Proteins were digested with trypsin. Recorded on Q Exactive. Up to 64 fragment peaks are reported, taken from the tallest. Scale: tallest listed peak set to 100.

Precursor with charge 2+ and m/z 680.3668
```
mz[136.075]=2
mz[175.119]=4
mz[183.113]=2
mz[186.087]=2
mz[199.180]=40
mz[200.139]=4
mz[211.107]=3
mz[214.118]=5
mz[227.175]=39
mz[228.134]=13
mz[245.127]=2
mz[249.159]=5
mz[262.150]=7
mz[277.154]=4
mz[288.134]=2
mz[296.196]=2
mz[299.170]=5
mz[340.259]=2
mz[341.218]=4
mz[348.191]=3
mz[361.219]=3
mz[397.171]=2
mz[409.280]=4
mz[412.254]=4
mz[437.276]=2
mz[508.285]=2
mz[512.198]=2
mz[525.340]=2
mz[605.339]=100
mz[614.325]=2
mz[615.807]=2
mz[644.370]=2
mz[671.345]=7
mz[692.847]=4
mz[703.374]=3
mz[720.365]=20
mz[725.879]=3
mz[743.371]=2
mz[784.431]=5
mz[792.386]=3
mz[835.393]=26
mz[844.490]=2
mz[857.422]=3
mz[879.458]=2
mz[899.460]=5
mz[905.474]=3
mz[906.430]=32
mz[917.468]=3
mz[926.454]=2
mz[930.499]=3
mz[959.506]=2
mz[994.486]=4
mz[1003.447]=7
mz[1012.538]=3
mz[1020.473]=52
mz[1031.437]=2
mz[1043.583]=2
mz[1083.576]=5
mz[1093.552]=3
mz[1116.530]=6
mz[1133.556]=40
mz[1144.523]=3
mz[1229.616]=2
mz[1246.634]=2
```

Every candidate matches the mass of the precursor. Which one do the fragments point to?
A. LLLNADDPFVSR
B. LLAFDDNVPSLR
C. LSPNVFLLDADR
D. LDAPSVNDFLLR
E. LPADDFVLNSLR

The answer is LLLNADDPFVSR, option A.

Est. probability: 0.99
Assignments: 175.119 (y1) | 262.150 (y2) | 361.219 (y3) | 508.285 (y4) | 605.339 (y5) | 720.365 (y6) | 835.393 (y7) | 906.430 (y8) | 1020.473 (y9) | 1133.556 (y10) | 1246.634 (y11) | 227.175 (b2) | 340.259 (b3) | 525.340 (b5) | 1003.447 (y9-NH3) | 1116.530 (y10-NH3) | 1229.616 (y11-NH3) | 437.276 (b4-NH3) | 199.180 (a2) | 186.087 (internal NA) | 200.139 (internal LN-CO) | 228.134 (internal LN) | 245.127 (internal PF) | 299.170 (internal LNA) | 341.218 (internal LLN) | 412.254 (internal LLNA)